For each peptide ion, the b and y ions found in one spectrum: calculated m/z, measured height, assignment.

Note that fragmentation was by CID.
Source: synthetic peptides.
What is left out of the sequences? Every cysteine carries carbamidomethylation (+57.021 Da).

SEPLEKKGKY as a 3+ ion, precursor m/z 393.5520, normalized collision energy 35
(182.081; 41) (y1) / (184.102; 2) (y3 2+) / (217.082; 17) (b2) / (248.150; 1) (y4 2+)
(310.176; 1) (y2) / (312.197; 6) (y5 2+) / (314.135; 1) (b3) / (342.682; 1) (b6 2+)
(367.198; 2) (y3) / (406.729; 1) (b7 2+) / (427.219; 1) (b4) / (433.261; 9) (y7 2+)
(435.240; 2) (b8 2+) / (481.787; 100) (y8 2+) / (495.293; 1) (y4) / (546.308; 2) (y9 2+)
(556.261; 2) (b5) / (623.388; 1) (y5) / (684.356; 1) (b6) / (752.430; 1) (y6)
(865.514; 1) (y7)

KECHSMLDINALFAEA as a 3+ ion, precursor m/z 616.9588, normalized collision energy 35
(219.098; 4) (y2) / (258.145; 1) (b2) / (278.121; 1) (b4 2+) / (290.135; 4) (y3)
(321.637; 1) (b5 2+) / (387.157; 1) (b6 2+) / (418.175; 1) (b3) / (437.203; 6) (y4)
(501.213; 3) (b8 2+) / (550.287; 4) (y5) / (555.234; 1) (b4) / (557.755; 8) (b9 2+)
(621.324; 1) (y6) / (650.295; 9) (b11 2+) / (706.837; 34) (b12 2+) / (716.350; 1) (y13 2+)
(735.367; 1) (y7) / (773.307; 1) (b6) / (780.371; 100) (b13 2+) / (796.366; 1) (y14 2+)
(815.889; 65) (b14 2+) / (848.451; 1) (y8) / (860.887; 2) (y15 2+) / (880.411; 72) (b15 2+)
(886.391; 1) (b7) / (963.478; 1) (y9) / (1001.418; 1) (b8) / (1076.562; 1) (y10)
(1114.502; 1) (b9) / (1228.545; 1) (b10) / (1294.635; 1) (y12) / (1299.582; 1) (b11)
(1431.694; 1) (y13)

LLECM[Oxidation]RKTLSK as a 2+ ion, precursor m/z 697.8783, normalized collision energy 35
(227.175; 18) (b2) / (234.145; 13) (y2) / (347.229; 23) (y3) / (356.218; 5) (b3)
(366.740; 2) (y6 2+) / (410.196; 5) (b6 2+) / (440.258; 5) (y7 2+) / (448.277; 30) (y4)
(474.244; 11) (b7 2+) / (516.249; 15) (b4) / (520.273; 34) (y8 2+) / (524.768; 24) (b8 2+)
(576.372; 20) (y5) / (581.310; 67) (b9 2+) / (584.794; 50) (y9 2+) / (624.826; 100) (b10 2+)
(641.336; 21) (y10 2+) / (663.284; 6) (b5) / (732.473; 21) (y6) / (819.385; 8) (b6)
(879.508; 5) (y7) / (947.480; 24) (b7) / (1039.539; 8) (y8) / (1048.528; 19) (b8)
(1161.612; 29) (b9) / (1168.581; 12) (y9) / (1248.644; 9) (b10)

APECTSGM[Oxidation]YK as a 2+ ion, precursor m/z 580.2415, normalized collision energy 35
(169.097; 1) (b2) / (298.140; 5) (b3) / (310.176; 4) (y2) / (351.660; 1) (y6 2+)
(431.675; 1) (y7 2+) / (457.212; 2) (y3) / (458.170; 4) (b4) / (496.197; 3) (y8 2+)
(514.233; 11) (y4) / (544.723; 100) (y9 2+) / (559.218; 3) (b5) / (601.265; 13) (y5)
(646.250; 1) (b6) / (702.313; 19) (y6) / (703.272; 6) (b7) / (850.307; 2) (b8)
(862.343; 23) (y7) / (991.386; 20) (y8) / (1013.370; 3) (b9) / (1088.439; 1) (y9)

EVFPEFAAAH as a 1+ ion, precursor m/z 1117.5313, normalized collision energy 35
(369.188; 8) (y4) / (376.187; 1) (b3) / (473.239; 4) (b4) / (516.257; 54) (y5)
(602.282; 3) (b5) / (645.299; 12) (y6) / (742.352; 97) (y7) / (749.350; 7) (b6)
(820.388; 24) (b7) / (889.420; 53) (y8) / (891.425; 52) (b8) / (962.462; 100) (b9)
(988.489; 10) (y9)

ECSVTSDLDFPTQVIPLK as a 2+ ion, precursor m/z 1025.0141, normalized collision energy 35
(357.250; 15) (y3) / (377.113; 1) (b3) / (470.334; 4) (y4) / (476.181; 1) (b4)
(569.402; 3) (y5) / (577.229; 1) (b5) / (579.332; 2) (y10 2+) / (664.261; 2) (b6)
(693.387; 1) (y12 2+) / (697.461; 3) (y6) / (736.903; 4) (y13 2+) / (779.288; 5) (b7)
(787.427; 2) (y14 2+) / (798.508; 7) (y7) / (880.477; 5) (y16 2+) / (892.372; 6) (b8)
(895.561; 20) (y8) / (960.493; 9) (y17 2+) / (1007.399; 100) (b9) / (1042.630; 9) (y9)
(1154.467; 8) (b10) / (1157.656; 12) (y10) / (1251.520; 1) (b11) / (1270.741; 6) (y11)
(1352.568; 2) (b12) / (1385.767; 2) (y12) / (1472.800; 6) (y13) / (1480.626; 1) (b13)
(1573.847; 6) (y14) / (1579.694; 5) (b14) / (1692.779; 9) (b15) / (1789.831; 1) (b16)
(1902.915; 1) (b17) / (1919.978; 1) (y17)

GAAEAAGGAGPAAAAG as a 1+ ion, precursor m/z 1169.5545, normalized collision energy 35
(329.146; 1) (b4) / (400.183; 1) (b5) / (457.241; 6) (y6) / (471.220; 1) (b6)
(514.262; 17) (y7) / (528.241; 1) (b7) / (585.263; 10) (b8) / (585.299; 10) (y8)
(642.321; 12) (y9) / (656.300; 12) (b9) / (699.342; 23) (y10) / (713.321; 14) (b10)
(770.379; 13) (y11) / (810.374; 3) (b11) / (841.416; 9) (y12) / (881.411; 25) (b12)
(952.448; 74) (b13) / (970.459; 5) (y13) / (1023.485; 93) (b14) / (1041.496; 7) (y14)
(1094.522; 100) (b15) / (1112.533; 1) (y15)

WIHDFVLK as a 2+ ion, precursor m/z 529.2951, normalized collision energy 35
(260.197; 2) (y2) / (300.171; 12) (b2) / (311.184; 1) (y5 2+) / (350.166; 1) (b5 2+)
(359.265; 1) (y3) / (379.713; 47) (y6 2+) / (436.255; 5) (y7 2+) / (437.230; 9) (b3)
(456.242; 1) (b7 2+) / (506.334; 7) (y4) / (552.257; 3) (b4) / (621.361; 13) (y5)
(699.325; 1) (b5) / (758.420; 100) (y6) / (798.393; 5) (b6) / (871.504; 6) (y7)
(911.477; 9) (b7)

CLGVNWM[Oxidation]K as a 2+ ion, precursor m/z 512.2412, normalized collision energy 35
(147.113; 1) (y1) / (274.122; 22) (b2) / (294.148; 4) (y2) / (297.639; 1) (y4 2+)
(331.143; 14) (b3) / (347.173; 1) (y5 2+) / (375.684; 1) (y6 2+) / (430.212; 11) (b4)
(432.226; 1) (y7 2+) / (480.228; 24) (y3) / (544.255; 2) (b5) / (594.270; 35) (y4)
(693.339; 9) (y5) / (730.334; 1) (b6) / (750.360; 100) (y6) / (863.444; 2) (y7)
(877.370; 5) (b7)

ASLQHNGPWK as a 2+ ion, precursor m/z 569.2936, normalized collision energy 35
(269.143; 1) (b5 2+) / (272.160; 6) (b3) / (301.158; 1) (y5 2+) / (326.164; 2) (b6 2+)
(333.192; 5) (y2) / (369.688; 6) (y6 2+) / (400.219; 7) (b4) / (403.201; 3) (b8 2+)
(430.245; 21) (y3) / (433.717; 11) (y7 2+) / (487.266; 51) (y4) / (490.259; 67) (y8 2+)
(496.241; 8) (b9 2+) / (533.775; 58) (y9 2+) / (537.278; 65) (b5) / (601.309; 78) (y5)
(651.321; 33) (b6) / (708.342; 23) (b7) / (738.368; 100) (y6) / (805.395; 7) (b8)
(866.427; 23) (y7) / (979.511; 10) (y8) / (991.474; 45) (b9) / (1066.543; 1) (y9)

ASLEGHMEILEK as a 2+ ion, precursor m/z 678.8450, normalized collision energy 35
(272.160; 3) (b3) / (276.155; 11) (y2) / (298.145; 1) (b6 2+) / (389.239; 21) (y3)
(401.203; 6) (b4) / (428.187; 1) (b8 2+) / (450.236; 9) (y7 2+) / (458.225; 2) (b5)
(478.747; 21) (y8 2+) / (484.729; 3) (b9 2+) / (502.324; 27) (y4) / (541.271; 1) (b10 2+)
(543.268; 30) (y9 2+) / (595.283; 21) (b6) / (599.810; 89) (y10 2+) / (631.366; 24) (y5)
(643.326; 50) (y11 2+) / (726.324; 13) (b7) / (762.407; 48) (y6) / (855.367; 31) (b8)
(899.466; 39) (y7) / (956.487; 100) (y8) / (968.451; 41) (b9) / (1081.535; 32) (b10)
(1085.530; 37) (y9) / (1198.614; 6) (y10) / (1210.577; 37) (b11) / (1285.646; 1) (y11)

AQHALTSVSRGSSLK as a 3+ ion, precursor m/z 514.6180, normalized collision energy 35
(147.113; 1) (y1) / (169.085; 1) (b3 2+) / (200.103; 6) (b2) / (246.145; 1) (y5 2+)
(260.197; 1) (y2) / (261.145; 1) (b5 2+) / (324.195; 1) (y6 2+) / (337.162; 6) (b3)
(347.229; 1) (y3) / (355.185; 1) (b7 2+) / (367.711; 2) (y7 2+) / (408.199; 5) (b4)
(417.246; 1) (y8 2+) / (434.261; 1) (y4) / (448.235; 84) (b9 2+) / (460.762; 5) (y9 2+)
(491.282; 2) (y5) / (521.283; 1) (b5) / (526.286; 1) (b10 2+) / (554.797; 1) (b11 2+)
(567.828; 19) (y11 2+) / (603.346; 41) (y12 2+) / (622.331; 4) (b6) / (641.829; 5) (b13 2+)
(671.875; 100) (y13 2+) / (698.371; 10) (b14 2+) / (709.363; 1) (b7) / (734.416; 1) (y7)
(735.905; 1) (y14 2+) / (808.431; 1) (b8) / (833.484; 1) (y8) / (895.463; 1) (b9)
(920.516; 1) (y9) / (1021.564; 1) (y10) / (1134.648; 1) (y11) / (1205.685; 1) (y12)